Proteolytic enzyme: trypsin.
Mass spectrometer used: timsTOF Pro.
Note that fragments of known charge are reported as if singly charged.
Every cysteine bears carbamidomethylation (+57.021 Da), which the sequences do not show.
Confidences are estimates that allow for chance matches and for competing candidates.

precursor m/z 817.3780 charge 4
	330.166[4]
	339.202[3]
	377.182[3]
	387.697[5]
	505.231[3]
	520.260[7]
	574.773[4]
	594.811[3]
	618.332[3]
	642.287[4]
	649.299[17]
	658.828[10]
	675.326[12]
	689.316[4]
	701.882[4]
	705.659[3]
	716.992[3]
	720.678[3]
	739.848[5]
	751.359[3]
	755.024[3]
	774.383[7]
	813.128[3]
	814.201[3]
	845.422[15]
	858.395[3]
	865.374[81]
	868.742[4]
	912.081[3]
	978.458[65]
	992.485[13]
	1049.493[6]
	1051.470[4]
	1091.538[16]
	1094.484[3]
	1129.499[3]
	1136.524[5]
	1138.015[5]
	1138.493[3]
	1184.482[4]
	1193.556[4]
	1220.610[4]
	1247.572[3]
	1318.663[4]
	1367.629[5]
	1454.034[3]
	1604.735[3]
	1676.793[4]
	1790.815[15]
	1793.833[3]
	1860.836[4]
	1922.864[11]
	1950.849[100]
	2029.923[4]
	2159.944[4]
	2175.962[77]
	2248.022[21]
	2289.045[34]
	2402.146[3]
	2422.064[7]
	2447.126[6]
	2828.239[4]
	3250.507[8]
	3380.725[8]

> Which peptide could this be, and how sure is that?
RQNFEVAFSSAETHADCPQLLDTEDMVR - very high

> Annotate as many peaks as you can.
mz,ion
520.260,y4+
649.299,y5+
865.374,y7+
978.458,y8+
1091.538,y9+
658.828,y11++
2029.923,y17+
1094.484,y19++
1138.015,y20++
2422.064,y21+
675.326,b5+
774.383,b6+
387.697,b6++
845.422,b7+
992.485,b8+
1604.735,b14+
1790.815,b16+
1950.849,b17+
2175.962,b19+
2289.045,b20+
2402.146,b21+
1129.499,y20-NH3++
574.773,b10-H2O++
1136.524,b20-NH3++
813.128,p-NH3++++
330.166,int(LDT)
339.202,int(PQL)